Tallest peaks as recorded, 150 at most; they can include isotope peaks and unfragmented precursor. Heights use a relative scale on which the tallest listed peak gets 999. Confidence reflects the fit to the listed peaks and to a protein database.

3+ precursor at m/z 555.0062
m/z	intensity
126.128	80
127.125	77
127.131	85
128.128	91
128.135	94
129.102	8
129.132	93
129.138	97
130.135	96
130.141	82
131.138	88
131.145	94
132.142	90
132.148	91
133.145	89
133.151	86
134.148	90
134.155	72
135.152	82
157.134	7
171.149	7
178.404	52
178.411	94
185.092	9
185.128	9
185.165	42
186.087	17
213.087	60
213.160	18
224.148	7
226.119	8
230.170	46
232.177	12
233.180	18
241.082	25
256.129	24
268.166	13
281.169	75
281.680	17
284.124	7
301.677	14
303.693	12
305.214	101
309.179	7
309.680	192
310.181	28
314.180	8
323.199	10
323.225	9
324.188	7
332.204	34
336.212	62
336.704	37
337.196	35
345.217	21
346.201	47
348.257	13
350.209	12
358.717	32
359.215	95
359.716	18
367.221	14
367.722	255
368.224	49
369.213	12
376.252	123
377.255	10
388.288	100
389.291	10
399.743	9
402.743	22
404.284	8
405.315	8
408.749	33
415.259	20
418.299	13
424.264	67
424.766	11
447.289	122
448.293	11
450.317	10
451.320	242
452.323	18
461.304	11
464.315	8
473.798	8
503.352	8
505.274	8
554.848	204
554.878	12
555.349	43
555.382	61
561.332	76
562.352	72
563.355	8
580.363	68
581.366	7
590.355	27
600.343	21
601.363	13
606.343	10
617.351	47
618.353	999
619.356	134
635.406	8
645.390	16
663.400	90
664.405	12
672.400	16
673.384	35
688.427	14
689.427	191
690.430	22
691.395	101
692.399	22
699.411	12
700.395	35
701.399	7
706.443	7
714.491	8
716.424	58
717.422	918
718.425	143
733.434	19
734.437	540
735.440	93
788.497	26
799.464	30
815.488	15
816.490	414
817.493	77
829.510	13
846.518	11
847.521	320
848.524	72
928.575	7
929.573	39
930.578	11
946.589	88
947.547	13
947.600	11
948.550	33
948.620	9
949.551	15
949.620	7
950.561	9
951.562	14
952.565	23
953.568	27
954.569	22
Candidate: [+304.2071]-AVSTAIVHEK[+304.2071] [moderate]
Observed mass: 1661.997 Da
Explained peaks: reporter (126.13), reporter (127.13), reporter (127.13), reporter (128.13), reporter (128.14), reporter (129.13), reporter (129.14), reporter (130.14), reporter (130.14), reporter (131.14), reporter (131.15), reporter (132.14), reporter (132.15), reporter (133.15), reporter (133.15), reporter (134.15), reporter (134.16), reporter (135.15), int AI-CO (157.13), int AI (185.13), int IV-CO (185.17), int IV (213.16), y2-H2O++ (281.68), whole tag (305.21), a1 (348.26), y3-H2O++ (350.21), y3++ (359.22), y3++ M+1 (359.72), b1 (376.25), b1 M+1 (377.26), y4-H2O++ (399.74), y4++ (408.75), y1 (451.32), y1 M+1 (452.32), b3 (562.35), b3 M+1 (563.36), y2 (580.36), y2 M+1 (581.37), a4 (635.41), b4-H2O (645.39), b4 (663.40), b4 M+1 (664.41), y3-H2O (699.41), y3-NH3 (700.40), y3-NH3 M+1 (701.40), a5 (706.44), b5-H2O (716.42), y3 (717.42), y3 M+1 (718.43), b5 (734.44), b5 M+1 (735.44), y4-NH3 (799.46), y4 (816.49), y4 M+1 (817.49), b6-H2O (829.51), b6 (847.52), b6 M+1 (848.52), b7-H2O (928.58), y5 (929.57), y5 M+1 (930.58), b7 (946.59), b7 M+1 (947.60)

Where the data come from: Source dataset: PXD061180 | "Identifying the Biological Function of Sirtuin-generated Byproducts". Species sampled: Homo sapiens. The sample: strain: HCT116; material: cell lysate; extract: soluble fraction after 48-58 °C heat gradient; multiplexed treatments: water control, O-acetyl-ADP-ribose, ADP-ribose, nicotinamide, NAD, AMP (1 mM each). enzyme=trypsin. Recorded with HCD fragmentation (instrument: Orbitrap Fusion Lumos).